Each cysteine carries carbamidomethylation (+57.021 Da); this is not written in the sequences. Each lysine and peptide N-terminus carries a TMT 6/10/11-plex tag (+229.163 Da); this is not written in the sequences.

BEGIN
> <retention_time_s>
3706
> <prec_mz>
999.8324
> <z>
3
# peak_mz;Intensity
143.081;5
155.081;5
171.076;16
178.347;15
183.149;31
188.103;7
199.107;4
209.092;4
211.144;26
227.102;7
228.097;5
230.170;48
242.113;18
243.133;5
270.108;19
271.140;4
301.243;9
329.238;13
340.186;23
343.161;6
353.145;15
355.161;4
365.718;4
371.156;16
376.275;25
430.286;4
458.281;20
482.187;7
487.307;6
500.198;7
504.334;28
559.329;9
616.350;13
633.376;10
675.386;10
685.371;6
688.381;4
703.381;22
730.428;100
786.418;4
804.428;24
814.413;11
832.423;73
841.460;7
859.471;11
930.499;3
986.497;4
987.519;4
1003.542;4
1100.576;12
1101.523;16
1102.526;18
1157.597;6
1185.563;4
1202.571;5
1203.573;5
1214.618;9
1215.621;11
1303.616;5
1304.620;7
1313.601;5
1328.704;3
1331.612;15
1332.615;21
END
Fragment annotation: 143.081 int GP[Oxidation]-28; 155.081 int PG; 171.076 int GP[Oxidation]; 183.149 int PL-28; 199.107 int EP-28; 209.092 int EP-18; 211.144 int PL; 227.102 int EP; 228.097 int GGP[Oxidation]; 230.170 whole tag; 242.113 int P[Oxidation]GA; 243.133 int LE; 270.108 int PGD; 301.243 a1; 329.238 b1; 340.186 int EPL; 355.161 int PEQ; 365.718 y4^2; 371.156 int GSEP; 376.275 y1; 430.286 a2; 458.281 b2; 487.307 y2-17; 500.198 int PGDTE; 504.334 y2; 559.329 b3; 616.350 b4; 633.376 y3; 675.386 a5; 685.371 b5-18; 703.381 b5; 730.428 y4; 804.428 a6; 814.413 b6-18; 832.423 b6; 841.460 y5-18; 859.471 y5; 986.497 b8; 1100.576 y8; 1101.523 b9; 1102.526 b9 isotope; 1157.597 y9; 1202.571 b10; 1203.573 b10 isotope; 1214.618 y10; 1215.621 y10 isotope; 1303.616 a11; 1304.620 a11 isotope; 1313.601 b11-18; 1331.612 b11; 1332.615 b11 isotope
Best candidate: VETGSEPGDTEPLELGGP[Oxidation]GAEPEQK
Reliability: fair, 75%
Other contenders: nothing close
Precursor neutral mass: 2996.475 Da

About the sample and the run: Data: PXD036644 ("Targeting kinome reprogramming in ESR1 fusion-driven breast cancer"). Species in the dataset: Homo sapiens and Mus musculus. The protease used was trypsin. Tandem mass spectra were obtained on LTQ Orbitrap by means of HCD fragmentation.